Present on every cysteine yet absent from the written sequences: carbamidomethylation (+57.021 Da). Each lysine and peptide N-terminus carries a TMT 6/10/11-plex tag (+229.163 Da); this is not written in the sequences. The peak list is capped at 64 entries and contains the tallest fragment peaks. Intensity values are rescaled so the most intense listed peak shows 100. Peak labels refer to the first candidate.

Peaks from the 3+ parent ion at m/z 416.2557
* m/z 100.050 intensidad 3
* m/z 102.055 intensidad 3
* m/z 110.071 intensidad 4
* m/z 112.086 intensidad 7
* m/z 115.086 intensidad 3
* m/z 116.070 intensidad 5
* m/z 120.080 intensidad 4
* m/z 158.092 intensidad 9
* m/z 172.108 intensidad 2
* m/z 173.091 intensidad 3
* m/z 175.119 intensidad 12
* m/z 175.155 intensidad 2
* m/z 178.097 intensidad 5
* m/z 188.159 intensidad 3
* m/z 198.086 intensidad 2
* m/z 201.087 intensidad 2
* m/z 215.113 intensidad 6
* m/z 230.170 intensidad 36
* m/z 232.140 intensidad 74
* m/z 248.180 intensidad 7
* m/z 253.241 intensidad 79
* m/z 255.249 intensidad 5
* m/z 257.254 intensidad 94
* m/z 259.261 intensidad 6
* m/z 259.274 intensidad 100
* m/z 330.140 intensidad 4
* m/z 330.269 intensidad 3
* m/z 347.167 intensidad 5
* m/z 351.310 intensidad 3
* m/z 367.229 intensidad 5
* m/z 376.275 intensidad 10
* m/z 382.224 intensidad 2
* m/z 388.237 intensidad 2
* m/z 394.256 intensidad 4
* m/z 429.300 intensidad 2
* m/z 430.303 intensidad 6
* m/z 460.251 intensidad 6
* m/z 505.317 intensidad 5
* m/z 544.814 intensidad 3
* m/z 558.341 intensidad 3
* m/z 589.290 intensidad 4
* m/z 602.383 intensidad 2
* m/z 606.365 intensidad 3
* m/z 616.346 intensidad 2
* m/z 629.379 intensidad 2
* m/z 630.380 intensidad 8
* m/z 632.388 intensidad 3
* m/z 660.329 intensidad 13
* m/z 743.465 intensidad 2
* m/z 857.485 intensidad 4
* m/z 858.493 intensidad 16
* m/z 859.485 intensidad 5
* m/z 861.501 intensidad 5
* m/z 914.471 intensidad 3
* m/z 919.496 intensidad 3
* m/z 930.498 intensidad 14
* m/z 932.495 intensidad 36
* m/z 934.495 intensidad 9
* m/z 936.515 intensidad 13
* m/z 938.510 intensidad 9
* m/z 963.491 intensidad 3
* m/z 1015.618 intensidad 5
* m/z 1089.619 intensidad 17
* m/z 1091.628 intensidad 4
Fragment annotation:
imm. E: 102.055
imm. R-NH3: 112.086
y1-NH3: 158.092
y1: 175.119
y2-NH3: 215.113
tag ion: 230.170
y2: 232.140
y3-NH3: 330.140
y3: 347.167
b3^2: 394.256
y4: 460.251
y5: 589.290
y6: 660.329
b5: 1015.618
Likeliest peptide: KAEIDGR (0.99)
Modified residues: only the fixed ones | Monoisotopic mass: 1245.7447 Da | Bond coverage: 6 of 6 | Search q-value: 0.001 | Precursor neutral mass: 1245.745 Da | Stretches of unproven order: none

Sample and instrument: The analysed material came from Mytilus galloprovincialis. Sample details: run type: fraction series; material: gills; mixed conditions: control, solvent control (acetone) and TDCPP 10 µg/L at 7 and 28 days; extract: high pH reversed-phase peptide fraction; fraction: fraction 4. Digest: trypsin. The instrument in this experiment was LTQ Orbitrap Elite.